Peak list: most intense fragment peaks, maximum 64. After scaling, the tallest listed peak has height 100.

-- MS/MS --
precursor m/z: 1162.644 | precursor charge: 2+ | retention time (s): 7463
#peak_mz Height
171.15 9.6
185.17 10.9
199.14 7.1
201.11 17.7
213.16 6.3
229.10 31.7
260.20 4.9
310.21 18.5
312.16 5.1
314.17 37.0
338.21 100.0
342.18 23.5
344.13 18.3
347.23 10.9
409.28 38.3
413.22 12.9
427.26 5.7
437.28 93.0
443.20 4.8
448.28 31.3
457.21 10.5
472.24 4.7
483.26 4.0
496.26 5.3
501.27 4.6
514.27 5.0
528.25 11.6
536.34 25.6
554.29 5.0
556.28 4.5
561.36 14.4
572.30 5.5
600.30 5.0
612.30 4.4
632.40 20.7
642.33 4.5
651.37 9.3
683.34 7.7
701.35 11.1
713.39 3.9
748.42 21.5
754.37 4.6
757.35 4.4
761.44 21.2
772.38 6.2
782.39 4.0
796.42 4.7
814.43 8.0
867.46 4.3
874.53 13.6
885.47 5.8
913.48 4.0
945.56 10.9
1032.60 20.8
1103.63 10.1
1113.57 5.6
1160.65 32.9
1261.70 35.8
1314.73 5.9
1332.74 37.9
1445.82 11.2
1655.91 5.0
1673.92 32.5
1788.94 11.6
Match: [-17.0265]-QIIVVDPMLATGASAIEAITSLK - high
Mods: cyclisation to pyroglutamate on the N-terminus
Formula: C104H178N24O33S
Explained intensity: 86%
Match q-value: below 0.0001
Source protein: Uracil phosphoribosyltransferase (upp, P67395)
Position in protein: 126-148
Protein's organism: Staphylococcus aureus
Observed mass: 2323.273 Da
Peak assignments: 171.15: int VV-CO; 185.17: int IV-CO; 199.14: int VV; 201.11: int PM-CO; 213.16: int IV; 229.10: int PM; 260.20: y(2); 310.21: a(3); 312.16: int VDP; 314.17: int VVD; 338.21: b(3); 342.18: int PML; 344.13: int DPM; 347.23: y(3); 409.28: a(4); 413.22: int PMLA; 427.26: int IVVD; 437.28: b(4); 443.20: int VDPM; 448.28: y(4); 457.21: int DPML; 514.27: int PMLAT; 536.34: b(5); 561.36: y(5); 632.40: y(6); 651.37: b(6); 748.42: b(7); 761.44: y(7); 874.53: y(8); 945.56: y(9); 1032.60: y(10); 1103.63: y(11); 1160.65: y(12); 1261.70: y(13); 1314.73: y(14)-H2O; 1332.74: y(14); 1445.82: y(15); 1655.91: y(17)-H2O; 1673.92: y(17); 1788.94: y(18)

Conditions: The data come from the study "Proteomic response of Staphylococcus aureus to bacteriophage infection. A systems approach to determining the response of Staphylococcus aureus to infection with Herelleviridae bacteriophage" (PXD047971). The sample was taken from Staphylococcus aureus. Recorded for this sample: strain: SA191REV (sequence type 239); material: cells; medium: LB. Digested with trypsin. Analysis was carried out on Q Exactive HF.